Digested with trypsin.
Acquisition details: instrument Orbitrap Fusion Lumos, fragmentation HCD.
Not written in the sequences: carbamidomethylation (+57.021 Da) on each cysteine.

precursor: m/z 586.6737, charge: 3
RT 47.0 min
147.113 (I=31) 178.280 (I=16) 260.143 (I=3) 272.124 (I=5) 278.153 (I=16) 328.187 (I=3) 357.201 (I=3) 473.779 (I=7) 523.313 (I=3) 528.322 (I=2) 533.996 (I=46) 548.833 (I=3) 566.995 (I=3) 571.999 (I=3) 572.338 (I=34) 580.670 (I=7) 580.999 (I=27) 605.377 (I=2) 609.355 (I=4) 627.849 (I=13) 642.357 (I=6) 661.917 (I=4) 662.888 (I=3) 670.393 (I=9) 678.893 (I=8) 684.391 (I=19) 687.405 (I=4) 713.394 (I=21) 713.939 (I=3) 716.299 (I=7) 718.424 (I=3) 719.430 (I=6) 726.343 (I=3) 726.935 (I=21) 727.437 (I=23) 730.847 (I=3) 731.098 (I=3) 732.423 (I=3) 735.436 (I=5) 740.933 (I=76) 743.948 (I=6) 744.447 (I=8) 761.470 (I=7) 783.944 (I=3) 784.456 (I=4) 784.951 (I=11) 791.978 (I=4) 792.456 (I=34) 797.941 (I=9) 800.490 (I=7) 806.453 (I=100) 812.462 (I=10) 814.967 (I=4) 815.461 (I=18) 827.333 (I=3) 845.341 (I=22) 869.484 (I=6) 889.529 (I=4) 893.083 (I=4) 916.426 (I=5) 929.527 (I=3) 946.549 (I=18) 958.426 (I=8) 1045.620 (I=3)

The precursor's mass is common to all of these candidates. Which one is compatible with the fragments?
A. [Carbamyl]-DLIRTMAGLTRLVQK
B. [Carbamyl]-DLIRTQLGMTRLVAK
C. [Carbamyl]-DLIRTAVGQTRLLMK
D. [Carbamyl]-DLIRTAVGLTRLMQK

Answer: C, [Carbamyl]-DLIRTAVGQTRLLMK. Matched b and y ions by option: 8 for A, 8 for B, 22 for C and 17 for D.

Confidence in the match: high, 85%
Assignments:
147.11 y1
260.14 y2-H2O
272.12 b2
278.15 y2
357.20 b6++
473.78 y8++
523.31 y9++
534.00 y14+++
580.67 p-H2O+++
581.00 p-NH3+++
609.36 y11++
627.85 b11++
642.36 b5
678.89 y12-NH3++
684.39 b12++
687.41 y12++
713.39 b6
732.42 b13-NH3++
735.44 y13-NH3++
740.93 b13++
743.95 y13++
744.45 y6-NH3
761.47 y6
791.98 y14-NH3++
797.94 b14-NH3++
800.49 y14++
806.45 b14++
812.46 b7
869.48 b8
889.53 y7
929.53 y8-NH3
946.55 y8
1045.62 y9